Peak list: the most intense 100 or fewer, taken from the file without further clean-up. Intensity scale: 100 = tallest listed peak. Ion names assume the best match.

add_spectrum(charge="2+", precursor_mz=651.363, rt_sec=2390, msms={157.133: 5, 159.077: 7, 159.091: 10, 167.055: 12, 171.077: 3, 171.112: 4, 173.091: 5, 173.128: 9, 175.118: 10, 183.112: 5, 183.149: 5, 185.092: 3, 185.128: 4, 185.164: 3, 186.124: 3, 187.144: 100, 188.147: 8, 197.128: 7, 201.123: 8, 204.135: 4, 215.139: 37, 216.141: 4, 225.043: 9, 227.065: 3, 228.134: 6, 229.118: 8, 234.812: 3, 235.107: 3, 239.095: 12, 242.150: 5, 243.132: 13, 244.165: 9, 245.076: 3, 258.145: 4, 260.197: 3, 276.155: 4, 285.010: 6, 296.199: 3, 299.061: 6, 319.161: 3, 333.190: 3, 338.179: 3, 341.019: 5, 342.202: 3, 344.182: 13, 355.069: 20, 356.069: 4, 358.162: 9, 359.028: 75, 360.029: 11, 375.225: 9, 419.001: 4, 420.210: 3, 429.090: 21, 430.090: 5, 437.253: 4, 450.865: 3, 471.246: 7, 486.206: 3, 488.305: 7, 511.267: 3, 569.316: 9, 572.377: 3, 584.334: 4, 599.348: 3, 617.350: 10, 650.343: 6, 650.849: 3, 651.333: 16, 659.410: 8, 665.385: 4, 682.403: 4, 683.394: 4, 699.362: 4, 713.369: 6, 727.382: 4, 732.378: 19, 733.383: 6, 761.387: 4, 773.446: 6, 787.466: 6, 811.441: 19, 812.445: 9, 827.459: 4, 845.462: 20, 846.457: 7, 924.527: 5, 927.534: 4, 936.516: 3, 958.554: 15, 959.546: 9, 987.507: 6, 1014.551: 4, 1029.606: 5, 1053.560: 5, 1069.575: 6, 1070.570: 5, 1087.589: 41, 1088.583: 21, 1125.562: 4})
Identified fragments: y2 +EK (276.155), y3 +V (375.225), y4 +L (488.305), y5 +E (617.350), y6 +D (732.378), y7 +L (845.462), y8 +L (958.554), y9 +E (1087.589), b2 +TI (215.139), b3 +E (344.182), y2-H2O (258.145), y7-H2O (827.459), y9-H2O (1069.575), b2-H2O (197.128), a2 (187.144), internal-LLD (342.202), internal-LDE (358.162), internal-ELLD (471.246), a2 iso1 (188.147), b2 iso1 (216.141), y6 iso1 (733.383), y9-H2O iso1 (1070.570)
Proposed peptides:
#1 TIELLDELVEK (prob. 0.99)
Modifications: none | Calculated monoisotopic mass: 1300.7126 Da | Share of listed intensity explained: 38% | Cleavages seen: 8 of 10 | From protein: CCT-theta (LOC104241930, A0A1U7XZX0) | Residues the ladder does not order: T1-I2, E10-K11

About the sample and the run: Organism(s): Nicotiana benthamiana. The sample: material: leaf; treatment: biotin labelling; time: 30 min; extract: streptavidin enrichment of biotinylated proteins. Enzyme used for proteolysis: trypsin. Which instrument and fragmentation? Q Exactive and HCD.